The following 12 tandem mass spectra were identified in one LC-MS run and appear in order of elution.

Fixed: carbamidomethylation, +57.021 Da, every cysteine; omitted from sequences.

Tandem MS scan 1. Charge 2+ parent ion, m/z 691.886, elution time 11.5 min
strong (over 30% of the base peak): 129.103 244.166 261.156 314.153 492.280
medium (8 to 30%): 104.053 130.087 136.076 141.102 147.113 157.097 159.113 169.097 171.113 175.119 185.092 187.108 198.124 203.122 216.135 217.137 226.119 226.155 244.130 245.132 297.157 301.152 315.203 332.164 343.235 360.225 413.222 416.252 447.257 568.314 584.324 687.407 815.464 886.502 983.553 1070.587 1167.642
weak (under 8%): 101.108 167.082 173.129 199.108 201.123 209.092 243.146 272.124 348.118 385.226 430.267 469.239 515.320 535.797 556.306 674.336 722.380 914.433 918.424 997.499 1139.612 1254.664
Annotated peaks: 147.113 [y1], 244.166 [y2], 315.203 [y3], 416.252 [y4], 515.320 [y5], 687.407 [y7], 815.464 [y8], 886.502 [y9], 983.553 [y10], 492.280 [y10 2+], 1070.587 [y11], 535.797 [y11 2+], 1167.642 [y12], 584.324 [y12 2+], 1254.664 [y13], 216.135 [b2], 568.314 [b6], 1139.612 [b12], 129.103 [y1-H2O], 130.087 [y1-NH3], 226.155 [y2-H2O], 198.124 [b2-H2O], 199.108 [b2-NH3], 101.108 [a1], 272.124 [internal SPS], 297.157 [internal PAQ], 301.152 [internal AQT], 469.239 [internal PAQTA]
Peptide matches:
1. KSPSPAQTAVTAPK [0.99]
Backbone bonds with an ion: 12 of 13
Protein match: Eukaryotic translation initiation factor 4 gamma 3 (EIF4G3, A0ABI8ALN3)

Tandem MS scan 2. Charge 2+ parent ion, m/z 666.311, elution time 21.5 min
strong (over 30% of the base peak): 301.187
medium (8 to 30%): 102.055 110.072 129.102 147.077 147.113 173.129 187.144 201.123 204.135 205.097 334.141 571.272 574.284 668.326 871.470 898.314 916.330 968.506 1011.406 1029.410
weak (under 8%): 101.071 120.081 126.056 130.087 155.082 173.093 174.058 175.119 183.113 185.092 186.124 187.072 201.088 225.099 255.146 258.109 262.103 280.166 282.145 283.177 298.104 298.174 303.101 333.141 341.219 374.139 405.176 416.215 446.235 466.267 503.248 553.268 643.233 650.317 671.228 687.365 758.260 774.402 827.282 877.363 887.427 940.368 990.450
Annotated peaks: 175.119 [y1], 446.235 [y4], 887.427 [y10], 174.058 [b1], 303.101 [b2], 374.139 [b3], 101.071 [imm(Q)], 102.055 [imm(E)]
Peptide matches:
1. [+42.0106]-MEAAGAGAGQPSSR [0.90]
Backbone bonds with an ion: 6 of 13
Protein match: Transmembrane protein 242 (TMEM242, A0ABI7XGB4)

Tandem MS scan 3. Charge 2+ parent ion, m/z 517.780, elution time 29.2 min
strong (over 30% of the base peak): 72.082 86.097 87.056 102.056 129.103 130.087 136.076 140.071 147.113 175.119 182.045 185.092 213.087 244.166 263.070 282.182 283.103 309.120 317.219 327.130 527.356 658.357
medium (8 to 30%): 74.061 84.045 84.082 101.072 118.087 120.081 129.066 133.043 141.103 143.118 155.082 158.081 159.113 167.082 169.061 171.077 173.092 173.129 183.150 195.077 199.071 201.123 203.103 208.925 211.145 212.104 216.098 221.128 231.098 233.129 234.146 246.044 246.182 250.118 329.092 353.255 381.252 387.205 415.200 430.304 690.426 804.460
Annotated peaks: 147.113 [y1], 246.182 [y2], 317.219 [y3], 430.304 [y4], 527.356 [y5], 690.426 [y6], 804.460 [y7], 231.098 [b2], 129.103 [y1-H2O], 130.087 [y1-NH3], 213.087 [b2-H2O], 327.130 [b3-H2O], 102.056 [a1], 203.103 [a2], 282.182 [internal PLA], 381.252 [internal PLAV], 72.082 [imm(V)], 74.061 [imm(T)], 84.045 [imm(E-H2O)], 84.082 [imm(K-NH3)], 86.097 [imm(L/I)], 87.056 [imm(N)], 136.076 [imm(Y)]
Peptide matches:
1. ETNYPLAVK [0.99]
Backbone bonds with an ion: 7 of 8
Protein match: Triosephosphate isomerase (USP5, A0ABI7XRR2)

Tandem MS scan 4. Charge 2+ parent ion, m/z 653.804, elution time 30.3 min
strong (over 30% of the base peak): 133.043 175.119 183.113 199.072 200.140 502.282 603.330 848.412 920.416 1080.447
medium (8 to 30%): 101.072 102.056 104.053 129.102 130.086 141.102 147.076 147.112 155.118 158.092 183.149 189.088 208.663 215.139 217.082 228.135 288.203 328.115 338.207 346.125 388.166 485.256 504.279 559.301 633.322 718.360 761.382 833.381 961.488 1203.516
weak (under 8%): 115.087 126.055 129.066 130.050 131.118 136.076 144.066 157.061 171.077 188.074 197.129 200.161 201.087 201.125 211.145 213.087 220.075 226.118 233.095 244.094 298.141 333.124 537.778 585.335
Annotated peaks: 175.119 [y1], 288.203 [y2], 504.279 [y4], 633.322 [y5], 761.382 [y6], 848.412 [y7], 961.488 [y8], 217.082 [b2], 346.125 [b3], 158.092 [y1-NH3], 199.072 [b2-H2O], 328.115 [b3-H2O], 189.088 [a2], 101.072 [imm(Q)], 102.056 [imm(E)]
Peptide matches:
1. DTELSQESELR [0.99]
Backbone bonds with an ion: 8 of 10
Protein match: A kinase-anchoring proteins AKAP-5 and AKAP-12 calmodulin (CaM)-binding domain-containing protein (AKAP5, A0ABI8A566)

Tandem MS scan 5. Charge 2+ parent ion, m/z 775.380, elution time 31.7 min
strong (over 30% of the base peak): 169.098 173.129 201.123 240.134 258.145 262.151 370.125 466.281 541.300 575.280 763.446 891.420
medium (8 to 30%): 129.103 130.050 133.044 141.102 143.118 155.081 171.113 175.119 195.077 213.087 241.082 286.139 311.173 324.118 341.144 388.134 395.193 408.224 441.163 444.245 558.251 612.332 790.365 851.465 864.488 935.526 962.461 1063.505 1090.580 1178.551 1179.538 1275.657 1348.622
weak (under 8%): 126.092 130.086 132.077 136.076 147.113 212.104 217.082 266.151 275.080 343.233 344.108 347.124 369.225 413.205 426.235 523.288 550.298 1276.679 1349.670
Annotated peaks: 175.119 [y1], 369.225 [y3], 466.281 [y4], 763.446 [y7], 864.488 [y8], 935.526 [y9], 1275.657 [y13], 275.080 [b3], 133.044 [imm(C(cam))]
Peptide matches:
1. GGCPGGEATPSLPPPR [0.90]
Backbone bonds with an ion: 7 of 15
Protein match: Transcription factor BTF3 (BTF3, A0ABI7YQ82)
Likely interfering peptide: SIGLDTATSQPTDSR, charge 2, m/z 774.88; its peaks: 201.123 [b2], 258.145 [b3], 262.151 [y2], 575.280 [y5], 790.365 [y7], 891.420 [y8], 1063.505 [y10]

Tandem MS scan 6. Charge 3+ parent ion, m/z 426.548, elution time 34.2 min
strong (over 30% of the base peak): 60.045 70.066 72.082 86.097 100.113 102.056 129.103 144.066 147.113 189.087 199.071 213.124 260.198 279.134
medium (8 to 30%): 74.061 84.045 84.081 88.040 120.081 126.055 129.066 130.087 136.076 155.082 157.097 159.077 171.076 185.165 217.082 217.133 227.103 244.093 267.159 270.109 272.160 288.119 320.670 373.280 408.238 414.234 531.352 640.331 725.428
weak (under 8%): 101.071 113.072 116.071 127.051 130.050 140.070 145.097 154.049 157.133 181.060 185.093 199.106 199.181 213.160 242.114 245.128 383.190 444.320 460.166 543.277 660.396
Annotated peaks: 147.113 [y1], 74.061 [y1 2+], 260.198 [y2], 373.280 [y3], 444.320 [y4], 531.352 [y5], 660.396 [y6], 217.082 [b2], 288.119 [b3], 460.166 [b5], 129.103 [y1-H2O], 130.087 [y1-NH3], 199.071 [b2-H2O], 270.109 [b3-H2O], 88.040 [a1], 189.087 [a2], 244.093 [internal AGD], 272.160 [internal SAL], 60.045 [imm(S)], 84.045 [imm(E-H2O)], 84.081 [imm(K-NH3)], 86.097 [imm(L/I)], 102.056 [imm(E)]
Peptide matches:
1. DTAGDASESALLK [0.99]
Backbone bonds with an ion: 9 of 12
Protein match: Sodium/potassium-transporting ATPase subunit alpha (ATP1A2, A0ABI7WVX8)

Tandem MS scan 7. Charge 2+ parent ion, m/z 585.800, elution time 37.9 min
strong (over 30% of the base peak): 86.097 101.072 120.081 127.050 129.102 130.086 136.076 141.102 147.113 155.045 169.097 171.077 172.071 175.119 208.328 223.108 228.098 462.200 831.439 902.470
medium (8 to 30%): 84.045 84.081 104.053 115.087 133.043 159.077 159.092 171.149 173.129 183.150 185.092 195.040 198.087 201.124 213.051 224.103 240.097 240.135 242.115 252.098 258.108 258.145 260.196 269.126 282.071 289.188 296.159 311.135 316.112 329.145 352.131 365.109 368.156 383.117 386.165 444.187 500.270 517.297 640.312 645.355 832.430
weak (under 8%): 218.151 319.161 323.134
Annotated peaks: 147.113 [y1], 260.196 [y2], 517.297 [y4], 645.355 [y5], 831.439 [y6], 902.470 [y7], 500.270 [y8 2+], 172.071 [b2], 269.126 [b3], 129.102 [y1-H2O], 130.086 [y1-NH3], 155.045 [b2-NH3], 252.098 [b3-NH3], 323.134 [b4-NH3], 368.156 [internal QEQ-H2O], 386.165 [internal QEQ], 444.187 [internal WQE], 84.045 [imm(E-H2O)], 84.081 [imm(K-NH3)], 86.097 [imm(L/I)], 101.072 [imm(Q)], 159.092 [imm(W)]
Peptide matches:
1. GNPAWQEQLK [0.99]
Backbone bonds with an ion: 7 of 9
Protein match: Glutamate--tRNA ligase (EPRS1, A0ABI7W2Q3)

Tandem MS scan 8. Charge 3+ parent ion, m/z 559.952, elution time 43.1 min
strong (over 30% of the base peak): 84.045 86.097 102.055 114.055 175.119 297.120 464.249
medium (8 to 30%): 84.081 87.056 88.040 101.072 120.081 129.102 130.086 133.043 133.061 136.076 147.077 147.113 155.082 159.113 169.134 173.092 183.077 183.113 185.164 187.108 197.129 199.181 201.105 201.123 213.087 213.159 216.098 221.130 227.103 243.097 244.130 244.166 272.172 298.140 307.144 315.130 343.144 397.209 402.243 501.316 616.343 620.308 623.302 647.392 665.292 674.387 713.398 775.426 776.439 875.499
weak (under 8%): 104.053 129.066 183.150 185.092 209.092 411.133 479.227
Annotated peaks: 175.119 [y1], 402.243 [y3], 501.316 [y4], 616.343 [y5], 713.398 [y6], 197.129 [b2], 623.302 [b6], 169.134 [a2], 84.045 [imm(E-H2O)], 88.040 [imm(D)], 101.072 [imm(Q)], 102.055 [imm(E)]
Peptide matches:
1. VPEPEAVDQPDVVQR [0.90]
Backbone bonds with an ion: 7 of 14
Protein match: SEC7 domain-containing protein (ARFGEF3, A0ABI7WZY0)

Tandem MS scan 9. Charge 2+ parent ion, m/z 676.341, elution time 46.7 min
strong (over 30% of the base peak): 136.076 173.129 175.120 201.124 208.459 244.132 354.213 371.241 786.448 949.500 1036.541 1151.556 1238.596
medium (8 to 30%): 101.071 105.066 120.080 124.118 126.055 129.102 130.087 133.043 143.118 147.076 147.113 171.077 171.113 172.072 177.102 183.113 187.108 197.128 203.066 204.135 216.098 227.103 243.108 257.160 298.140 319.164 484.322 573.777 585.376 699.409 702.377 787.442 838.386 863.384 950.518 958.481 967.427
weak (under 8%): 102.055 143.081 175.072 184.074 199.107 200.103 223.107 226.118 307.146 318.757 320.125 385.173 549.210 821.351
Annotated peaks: 175.120 [y1], 371.241 [y3], 484.322 [y4], 585.376 [y5], 699.409 [y6], 786.448 [y7], 949.500 [y8], 1036.541 [y9], 1151.556 [y10], 1238.596 [y11], 201.124 [b2], 257.160 [y2-NH3], 354.213 [y3-NH3], 183.113 [b2-H2O], 298.140 [b3-H2O], 385.173 [b4-H2O], 173.129 [a2], 175.072 [internal SD-CO], 197.128 [internal PV], 203.066 [internal SD], 216.098 [internal NT], 136.076 [imm(Y)]
Peptide matches:
1. LSDSYSNTLPVR [0.99]
Backbone bonds with an ion: 10 of 11
Protein match: BAR/IMD domain-containing adapter protein 2 (BAIAP2, A0ABI7ZSN9)

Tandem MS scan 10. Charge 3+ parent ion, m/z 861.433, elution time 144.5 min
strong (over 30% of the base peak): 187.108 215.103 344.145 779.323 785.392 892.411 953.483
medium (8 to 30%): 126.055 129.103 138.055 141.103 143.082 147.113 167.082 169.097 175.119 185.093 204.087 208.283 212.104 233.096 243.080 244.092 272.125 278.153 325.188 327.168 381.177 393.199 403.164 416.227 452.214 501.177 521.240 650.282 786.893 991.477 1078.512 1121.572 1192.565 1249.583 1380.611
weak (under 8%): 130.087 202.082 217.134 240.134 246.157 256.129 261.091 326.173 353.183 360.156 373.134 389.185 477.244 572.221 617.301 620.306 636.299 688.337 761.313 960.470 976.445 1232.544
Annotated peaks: 175.119 [y1], 416.227 [y4], 617.301 [y6], 688.337 [y7], 785.392 [y8], 393.199 [y8 2+], 953.483 [y10], 477.244 [y10 2+], 1121.572 [y12], 786.893 [y17 2+], 143.082 [b2], 272.125 [b3], 403.164 [b4], 240.134 [internal APA], 256.129 [internal PAS], 325.188 [internal PNL], 327.168 [internal APAS], 360.156 [internal EMV], 381.177 [internal PPGE], 452.214 [internal PPGEA]
Peptide matches:
1. AAEMVPNLPSPPGEAPAPAPASNPSGR [0.90]
Backbone bonds with an ion: 11 of 26
Protein match: Target of myb1 like 2 membrane trafficking protein (TOM1L2, A0ABI8AEK5)
Likely interfering peptide: DVEMGNSVIEENEMK, charge 2, m/z 862.38; its peaks: 147.113 [y1], 215.103 [b2], 278.153 [y2], 344.145 [b3], 521.240 [y4], 650.282 [y5], 779.323 [y6], 892.411 [y7], 991.477 [y8], 1078.512 [y9], 1249.583 [y11], 1380.611 [y12]

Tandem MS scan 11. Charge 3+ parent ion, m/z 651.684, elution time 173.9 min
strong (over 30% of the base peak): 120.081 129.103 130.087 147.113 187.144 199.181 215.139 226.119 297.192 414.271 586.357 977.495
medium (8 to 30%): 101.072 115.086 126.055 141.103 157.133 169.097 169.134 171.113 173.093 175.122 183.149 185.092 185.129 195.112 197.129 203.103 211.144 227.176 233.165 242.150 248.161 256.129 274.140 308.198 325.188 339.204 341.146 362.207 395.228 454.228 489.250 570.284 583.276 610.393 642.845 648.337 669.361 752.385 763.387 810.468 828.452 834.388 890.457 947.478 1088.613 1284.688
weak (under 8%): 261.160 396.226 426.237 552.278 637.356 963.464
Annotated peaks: 147.113 [y1], 248.161 [y2], 395.228 [y3], 637.356 [y5], 752.385 [y6], 977.495 [y8], 489.250 [y8 2+], 1284.688 [y11], 642.845 [y11 2+], 203.103 [b2], 274.140 [b3], 570.284 [b7], 669.361 [b8], 129.103 [y1-H2O], 130.087 [y1-NH3], 185.092 [b2-H2O], 256.129 [b3-H2O], 552.278 [b7-H2O], 226.119 [internal PAG], 308.198 [internal PPL], 325.188 [internal PAGV], 339.204 [internal LPQ], 341.146 [internal PQD], 454.228 [internal LPQD], 583.276 [internal PQDLE], 648.337 [internal PPLPQD], 101.072 [imm(Q)], 120.081 [imm(F)]
Peptide matches:
1. TTAAPAGVPPLPQDLEFTK [0.99]
Backbone bonds with an ion: 10 of 18
Protein match: Ubiquinol-cytochrome c reductase core protein 2 (UQCRC2, A0ABI7YQ76)
Likely interfering peptide: TIFINQPQLTK, charge 2, m/z 651.87; its peaks: 215.139 [b2], 362.207 [b3], 586.357 [y5], 828.452 [y7], 1088.613 [y9]

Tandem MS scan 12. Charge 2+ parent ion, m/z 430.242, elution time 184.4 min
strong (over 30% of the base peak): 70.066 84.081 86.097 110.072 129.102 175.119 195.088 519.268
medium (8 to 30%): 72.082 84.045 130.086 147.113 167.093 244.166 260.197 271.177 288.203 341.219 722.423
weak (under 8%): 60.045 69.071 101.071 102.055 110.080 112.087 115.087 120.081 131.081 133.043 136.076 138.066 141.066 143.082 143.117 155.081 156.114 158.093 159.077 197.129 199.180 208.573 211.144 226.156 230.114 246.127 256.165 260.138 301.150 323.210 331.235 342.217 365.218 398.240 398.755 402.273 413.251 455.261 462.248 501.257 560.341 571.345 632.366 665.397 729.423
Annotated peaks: 147.113 [y1], 244.166 [y2], 341.219 [y3], 398.240 [y4], 455.261 [y5], 665.397 [y7], 722.423 [y8], 195.088 [b2], 462.248 [b5], 519.268 [b6], 260.138 [b6 2+], 129.102 [y1-H2O], 130.086 [y1-NH3], 226.156 [y2-H2O], 323.210 [y3-H2O], 501.257 [b6-H2O], 167.093 [a2], 155.081 [internal GP], 211.144 [internal PL], 70.066 [imm(P)], 84.081 [imm(K-NH3)], 86.097 [imm(L/I)], 110.072 [imm(H)]
Peptide matches:
1. HGPLGGPPK [0.99]
Backbone bonds with an ion: 7 of 8
Protein match: SEC7 domain-containing protein (IQSEC1, A0ABI7WTW2)

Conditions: Sample organism: Felis catus. Sample details: material: brain tissue; health: healthy. Proteolytic enzyme: trypsin. Fragment spectra were generated by HCD and measured on Q Exactive HF.